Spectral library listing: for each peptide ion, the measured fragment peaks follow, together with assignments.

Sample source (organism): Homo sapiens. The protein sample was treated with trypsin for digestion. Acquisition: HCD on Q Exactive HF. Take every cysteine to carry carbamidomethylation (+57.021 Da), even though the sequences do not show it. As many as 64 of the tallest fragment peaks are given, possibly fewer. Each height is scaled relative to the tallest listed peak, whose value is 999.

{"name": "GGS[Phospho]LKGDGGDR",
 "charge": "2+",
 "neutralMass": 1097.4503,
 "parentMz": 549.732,
 "msms": {"129.1025": 72, "155.1180": 13, "175.1191": [49, "y1"], "184.0717": [23, "b3-H3PO4"], "212.4279": 10, "269.1609": 63, "297.1557": [40, "b4-H3PO4"], "311.2079": 19, "352.6696": [31, "y7++"], "358.6695": 19, "404.1889": [57, "y4"], "409.2118": [56, "y8++"], "425.2507": [10, "b5-H3PO4"], "443.7226": [74, "y9-H3PO4++"], "449.7223": 15, "452.2701": 12, "472.2333": [10, "y10-H3PO4++"], "483.2265": 11, "491.7392": 62, "492.2295": 12, "500.7441": [999, "precursor-H3PO4++"], "500.7614": 12, "500.7865": 22, "509.7494": 22, "519.2158": [14, "y5"], "576.2376": [156, "y6"], "597.2991": [17, "b7-H3PO4"], "704.3328": [66, "y7"], "817.4180": [21, "y8"], "826.3687": [11, "b10-H3PO4"]}}
Estimated confidence: 0.99

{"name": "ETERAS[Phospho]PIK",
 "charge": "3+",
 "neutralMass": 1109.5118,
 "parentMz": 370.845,
 "msms": {"111.0445": 12, "112.0874": [10, "Imm-R-NH3"], "129.0549": 25, "129.1026": [54, "y1-H2O"], "130.0866": [58, "y1-NH3"], "140.0708": 65, "147.0655": 26, "147.1130": [84, "y1"], "167.0556": 14, "167.0817": 17, "179.1287": [19, "y3++"], "183.1495": 20, "185.0923": 51, "195.0768": 20, "213.0873": [33, "b2-H2O"], "239.1322": 12, "240.6140": 18, "249.6194": [20, "b4-H2O++"], "260.1972": [19, "y2"], "268.9787": 36, "285.0099": 457, "286.1512": 12, "297.1670": 18, "299.0619": 26, "303.0204": 73, "319.6484": 14, "320.1754": 14, "324.1190": 10, "326.1787": 48, "327.2085": [80, "y6-H3PO4++"], "332.1822": 193, "339.0387": 14, "345.1718": 23, "354.1775": 101, "355.0701": 999, "357.2498": [36, "y3"], "368.1747": 15, "373.0807": 83, "376.1970": [26, "y6++"], "382.7245": 38, "391.7298": [67, "y7-H3PO4++"], "426.2092": 12, "426.2708": [11, "y4-H3PO4"], "431.7130": [19, "y7-H2O++"], "440.7188": [19, "y7++"], "442.2539": [38, "y8-H3PO4++"], "447.2458": 10, "491.2422": [11, "y8++"], "497.3085": [23, "y5-H3PO4"], "498.2311": [37, "b4-H2O"], "507.3050": 11, "638.2903": 19}}
Estimated confidence: 0.99